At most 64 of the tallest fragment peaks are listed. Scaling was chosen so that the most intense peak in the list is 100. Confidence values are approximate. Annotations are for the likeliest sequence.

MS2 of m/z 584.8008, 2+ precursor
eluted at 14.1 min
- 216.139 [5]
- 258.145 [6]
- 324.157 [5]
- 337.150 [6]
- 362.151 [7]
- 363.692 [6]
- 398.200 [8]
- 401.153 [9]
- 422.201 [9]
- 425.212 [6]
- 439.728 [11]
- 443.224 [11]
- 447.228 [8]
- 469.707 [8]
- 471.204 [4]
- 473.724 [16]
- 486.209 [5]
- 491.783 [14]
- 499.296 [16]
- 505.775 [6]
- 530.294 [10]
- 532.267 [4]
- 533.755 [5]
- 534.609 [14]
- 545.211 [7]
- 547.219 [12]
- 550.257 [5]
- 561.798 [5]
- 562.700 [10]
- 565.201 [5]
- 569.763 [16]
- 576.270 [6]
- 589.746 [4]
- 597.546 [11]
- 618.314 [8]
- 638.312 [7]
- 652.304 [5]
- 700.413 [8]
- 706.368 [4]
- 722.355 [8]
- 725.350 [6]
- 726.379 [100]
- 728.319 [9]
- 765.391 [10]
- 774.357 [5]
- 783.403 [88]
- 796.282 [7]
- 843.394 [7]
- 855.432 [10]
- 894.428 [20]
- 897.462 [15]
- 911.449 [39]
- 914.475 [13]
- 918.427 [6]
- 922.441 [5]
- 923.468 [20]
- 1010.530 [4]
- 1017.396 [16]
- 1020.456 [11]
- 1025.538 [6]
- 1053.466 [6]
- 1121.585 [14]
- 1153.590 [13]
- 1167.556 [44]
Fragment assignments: [(532.267, "y4"), (726.379, "y6 +PP"), (363.692, "y6^2"), (783.403, "y7 +G"), (911.449, "y8 +Q"), (1010.530, "y9 +V"), (505.775, "y9^2"), (258.145, "b3 +SAV"), (443.224, "b5 +QG"), (765.391, "y7-H2O"), (894.428, "y8-NH3"), (447.228, "y8-H2O^2"), (425.212, "b5-H2O"), (324.157, "int(PPE)")]
Candidate peptides:
#1 SAVQGPPERDL - very strong
PTMs: none
Elemental formula: C49H81N15O18
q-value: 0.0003
Observed mass: 1167.587 Da

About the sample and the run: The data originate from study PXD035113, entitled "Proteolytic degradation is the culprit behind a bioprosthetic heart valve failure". The sample is from Homo sapiens. Digested with trypsin. Acquired on maXis.